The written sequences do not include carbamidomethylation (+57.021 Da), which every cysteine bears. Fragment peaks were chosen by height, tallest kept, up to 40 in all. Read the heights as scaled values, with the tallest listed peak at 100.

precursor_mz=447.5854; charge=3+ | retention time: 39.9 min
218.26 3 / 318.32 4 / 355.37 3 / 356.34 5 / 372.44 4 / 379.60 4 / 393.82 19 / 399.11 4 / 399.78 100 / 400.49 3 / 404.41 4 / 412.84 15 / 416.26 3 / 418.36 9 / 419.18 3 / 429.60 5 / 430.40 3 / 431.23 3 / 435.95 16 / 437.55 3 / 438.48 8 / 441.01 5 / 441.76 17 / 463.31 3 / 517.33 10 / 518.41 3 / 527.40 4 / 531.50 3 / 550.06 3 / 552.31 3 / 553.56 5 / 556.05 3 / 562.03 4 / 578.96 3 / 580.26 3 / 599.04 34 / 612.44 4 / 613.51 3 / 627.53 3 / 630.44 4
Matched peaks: {"y11(3+)": 399.78, "y11(2+)": 599.04, "y11-H2O(3+)": 393.82, "precursor-H2O(3+)": 441.76, "y12-H2O(3+)": 412.84, "y4": 418.36, "y2": 218.26, "y4 isotope": 419.18, "b6": 580.26}
Candidate: SGPIKPETLAEAK
ID confidence: very strong, 99%
Mods: none
Calculated mass: 1339.7347 Da
Matched intensity: 60%
Cleavages seen: 4 of 12
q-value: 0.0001
Order taken from the database: S1-G2, P3-P6, E7-L9, A10-E11, A12-K13

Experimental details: Sample organism: Magallana gigas. Sample details: material: gill mitochondria; extract: phosphoprotein-enriched mitochondrial proteins. Peptides were produced with trypsin as the protease. Fragmentation method: CID. The fragment scans are low resolution (about ±0.5 m/z).